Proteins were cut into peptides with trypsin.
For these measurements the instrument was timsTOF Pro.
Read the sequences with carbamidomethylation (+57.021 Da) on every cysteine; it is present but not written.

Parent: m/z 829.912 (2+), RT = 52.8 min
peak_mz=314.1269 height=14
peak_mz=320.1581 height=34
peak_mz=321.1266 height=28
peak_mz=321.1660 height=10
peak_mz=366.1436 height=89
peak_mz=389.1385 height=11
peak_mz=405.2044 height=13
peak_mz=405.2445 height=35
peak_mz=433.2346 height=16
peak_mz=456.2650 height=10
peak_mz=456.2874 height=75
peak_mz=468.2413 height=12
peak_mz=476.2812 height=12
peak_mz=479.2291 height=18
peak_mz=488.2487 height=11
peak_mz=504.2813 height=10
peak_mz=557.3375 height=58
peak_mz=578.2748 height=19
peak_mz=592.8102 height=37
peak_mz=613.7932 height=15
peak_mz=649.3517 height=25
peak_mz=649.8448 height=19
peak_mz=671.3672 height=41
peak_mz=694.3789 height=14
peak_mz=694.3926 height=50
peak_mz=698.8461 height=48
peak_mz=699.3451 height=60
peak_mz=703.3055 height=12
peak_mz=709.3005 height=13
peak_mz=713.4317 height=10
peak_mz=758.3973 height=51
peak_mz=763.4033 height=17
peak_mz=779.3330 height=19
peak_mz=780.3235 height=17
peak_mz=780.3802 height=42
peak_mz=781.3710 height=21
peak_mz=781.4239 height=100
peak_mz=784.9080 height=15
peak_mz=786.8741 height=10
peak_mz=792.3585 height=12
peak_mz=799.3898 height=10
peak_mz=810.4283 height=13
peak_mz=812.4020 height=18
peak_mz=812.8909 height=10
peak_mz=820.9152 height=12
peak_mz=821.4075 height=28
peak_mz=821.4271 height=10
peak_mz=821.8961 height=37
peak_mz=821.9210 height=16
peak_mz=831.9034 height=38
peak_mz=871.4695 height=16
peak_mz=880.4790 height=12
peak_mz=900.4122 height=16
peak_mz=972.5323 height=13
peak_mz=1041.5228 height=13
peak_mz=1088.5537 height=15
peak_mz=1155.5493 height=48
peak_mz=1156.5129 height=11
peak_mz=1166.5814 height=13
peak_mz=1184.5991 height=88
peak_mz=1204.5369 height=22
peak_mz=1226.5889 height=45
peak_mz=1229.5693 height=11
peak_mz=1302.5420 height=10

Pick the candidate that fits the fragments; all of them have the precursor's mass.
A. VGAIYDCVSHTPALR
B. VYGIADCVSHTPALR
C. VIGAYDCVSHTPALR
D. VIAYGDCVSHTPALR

VYGIADCVSHTPALR, labeled B.

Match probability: 0.99
Peak labels: 320.1581 b3; 405.2445 a4; 433.2346 b4; 456.2874 y4; 476.2812 a5; 504.2813 b5; 557.3375 y5; 578.2748 y10^2; 613.7932 y11^2; 694.3926 y6; 698.8461 y13^2; 699.3451 y13^2 M+1; 763.4033 y7-H2O; 779.3330 b7; 780.3802 y14^2; 781.4239 y7; 820.9152 precursor-H2O^2; 821.4075 precursor-NH3^2; 880.4790 y8; 1155.5493 y10; 1226.5889 y11